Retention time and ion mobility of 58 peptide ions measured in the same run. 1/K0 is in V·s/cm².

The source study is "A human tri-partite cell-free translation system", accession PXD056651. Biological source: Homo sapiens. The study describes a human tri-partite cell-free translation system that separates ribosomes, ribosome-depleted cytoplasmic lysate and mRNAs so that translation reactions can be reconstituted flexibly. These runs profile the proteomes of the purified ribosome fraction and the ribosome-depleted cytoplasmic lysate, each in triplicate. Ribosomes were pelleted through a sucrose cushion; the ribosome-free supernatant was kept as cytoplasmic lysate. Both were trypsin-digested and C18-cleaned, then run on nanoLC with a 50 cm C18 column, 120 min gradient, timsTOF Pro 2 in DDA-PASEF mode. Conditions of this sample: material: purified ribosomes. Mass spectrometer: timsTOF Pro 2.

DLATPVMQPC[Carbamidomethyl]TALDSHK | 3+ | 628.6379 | 64.5 min | 0.876
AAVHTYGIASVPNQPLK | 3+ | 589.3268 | 54.2 min | 0.907
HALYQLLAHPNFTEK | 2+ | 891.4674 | 64.8 min | 1.128
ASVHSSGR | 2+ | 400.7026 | 0.3 min | 0.737
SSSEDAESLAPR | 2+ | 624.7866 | 27.7 min | 0.905
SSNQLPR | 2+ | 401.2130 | 13.1 min | 0.727
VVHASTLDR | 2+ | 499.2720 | 13.1 min | 0.843
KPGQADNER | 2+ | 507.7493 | 1.2 min | 0.809
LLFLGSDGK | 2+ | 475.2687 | 69.2 min | 0.817
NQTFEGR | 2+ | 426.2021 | 12.3 min | 0.751
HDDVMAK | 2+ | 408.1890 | 8.9 min | 0.782
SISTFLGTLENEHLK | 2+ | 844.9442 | 84.2 min | 1.115
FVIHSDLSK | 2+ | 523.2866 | 37.1 min | 0.872
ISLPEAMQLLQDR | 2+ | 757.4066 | 100.3 min | 1.019
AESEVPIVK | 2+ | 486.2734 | 37.9 min | 0.813
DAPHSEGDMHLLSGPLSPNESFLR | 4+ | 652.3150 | 83.0 min | 0.940
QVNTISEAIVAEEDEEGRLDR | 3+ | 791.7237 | 70.9 min | 1.033
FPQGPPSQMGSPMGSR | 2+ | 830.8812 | 55.4 min | 1.041
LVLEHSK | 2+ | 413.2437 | 14.2 min | 0.781
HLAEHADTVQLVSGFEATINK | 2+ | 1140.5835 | 72.7 min | 1.232
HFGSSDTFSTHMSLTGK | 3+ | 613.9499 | 49.1 min | 0.883
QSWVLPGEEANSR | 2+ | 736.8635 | 59.3 min | 1.003
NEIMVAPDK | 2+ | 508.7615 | 35.0 min | 0.817
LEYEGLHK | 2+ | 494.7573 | 24.6 min | 0.833
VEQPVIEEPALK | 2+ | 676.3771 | 58.4 min | 0.952
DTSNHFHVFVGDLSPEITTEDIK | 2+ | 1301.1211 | 83.5 min | 1.326
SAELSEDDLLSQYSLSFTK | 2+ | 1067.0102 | 96.4 min | 1.205
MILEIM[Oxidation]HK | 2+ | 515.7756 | 41.0 min | 0.854
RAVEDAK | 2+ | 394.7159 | 3.5 min | 0.756
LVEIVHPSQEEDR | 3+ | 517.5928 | 37.9 min | 0.825
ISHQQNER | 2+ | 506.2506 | 2.7 min | 0.816
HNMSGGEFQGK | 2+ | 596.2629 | 12.6 min | 0.871
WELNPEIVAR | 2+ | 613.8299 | 75.9 min | 0.912
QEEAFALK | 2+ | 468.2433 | 39.8 min | 0.802
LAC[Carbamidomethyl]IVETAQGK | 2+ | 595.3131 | 39.7 min | 0.901
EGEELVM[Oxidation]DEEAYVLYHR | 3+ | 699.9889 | 73.5 min | 0.935
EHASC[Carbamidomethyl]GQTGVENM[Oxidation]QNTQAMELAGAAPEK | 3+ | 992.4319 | 45.5 min | 1.011
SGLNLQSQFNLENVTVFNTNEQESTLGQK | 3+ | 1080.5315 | 101.2 min | 1.077
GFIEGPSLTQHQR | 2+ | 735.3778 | 45.6 min | 1.031
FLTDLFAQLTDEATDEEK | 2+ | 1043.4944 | 104.9 min | 1.184
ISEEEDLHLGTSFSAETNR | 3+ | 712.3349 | 60.4 min | 0.910
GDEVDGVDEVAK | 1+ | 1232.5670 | 34.0 min | 1.539
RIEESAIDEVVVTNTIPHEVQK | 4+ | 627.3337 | 68.4 min | 0.909
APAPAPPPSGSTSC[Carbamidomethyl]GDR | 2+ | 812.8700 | 22.2 min | 0.996
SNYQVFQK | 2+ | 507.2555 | 31.7 min | 0.827
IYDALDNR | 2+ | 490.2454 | 34.6 min | 0.830
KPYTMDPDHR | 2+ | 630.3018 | 12.8 min | 0.878
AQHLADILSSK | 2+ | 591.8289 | 43.8 min | 0.945
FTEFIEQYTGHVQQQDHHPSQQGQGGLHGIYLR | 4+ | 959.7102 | 67.0 min | 1.092
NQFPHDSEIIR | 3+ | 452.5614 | 39.0 min | 0.732
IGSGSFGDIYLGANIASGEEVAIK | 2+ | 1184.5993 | 96.8 min | 1.258
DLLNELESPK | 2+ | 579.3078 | 73.9 min | 0.929
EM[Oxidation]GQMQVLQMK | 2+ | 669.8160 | 50.9 min | 0.958
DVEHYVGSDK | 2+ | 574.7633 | 19.8 min | 0.850
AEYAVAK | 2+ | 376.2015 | 43.7 min | 0.726
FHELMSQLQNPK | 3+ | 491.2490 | 46.1 min | 0.754
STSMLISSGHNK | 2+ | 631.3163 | 20.8 min | 0.953
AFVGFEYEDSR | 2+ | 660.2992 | 62.6 min | 0.956